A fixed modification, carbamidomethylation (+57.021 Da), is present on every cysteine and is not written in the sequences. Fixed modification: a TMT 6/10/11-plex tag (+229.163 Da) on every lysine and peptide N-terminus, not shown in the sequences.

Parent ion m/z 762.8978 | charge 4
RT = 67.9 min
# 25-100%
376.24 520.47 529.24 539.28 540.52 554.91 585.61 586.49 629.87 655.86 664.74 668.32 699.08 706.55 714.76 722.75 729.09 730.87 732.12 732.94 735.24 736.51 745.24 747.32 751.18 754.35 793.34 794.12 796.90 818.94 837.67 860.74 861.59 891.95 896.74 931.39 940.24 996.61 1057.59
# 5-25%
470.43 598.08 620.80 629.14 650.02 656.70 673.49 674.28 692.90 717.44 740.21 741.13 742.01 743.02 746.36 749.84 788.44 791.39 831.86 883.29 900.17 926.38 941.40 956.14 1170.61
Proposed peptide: LLGADSATVLSAQEPEEGPASQEYK
Estimated probability: 99%
Share of listed intensity explained: 31%
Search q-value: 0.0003
Observed mass: 3047.562 Da
Residues whose order the peaks leave open: L1-V9, P15-E17, G18-A20, S21-Q22
Peaks accounted for: 376.24: y1 | 539.28: y2 | 668.32: y3 | 883.29: y5 | 554.91: y8++ | 796.90: y12++ | 860.74: y13++ | 896.74: y14++ | 940.24: y15++ | 996.61: y16++ | 1057.59: b9 | 1170.61: b10 | 664.74: b12++ | 729.09: b13++ | 793.34: b14++

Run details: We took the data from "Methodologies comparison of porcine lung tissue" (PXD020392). The analysed material came from Sus scrofa domesticus. Recorded for this sample: material: lung tissue; tmt mix: control and hydrogen sulfide inhalation lung samples; fraction: fraction 4. Cleaved with trypsin. Instrument = Orbitrap Fusion Lumos; fragmentation = CID. Fragment masses are of low resolution, good to about 0.5 m/z.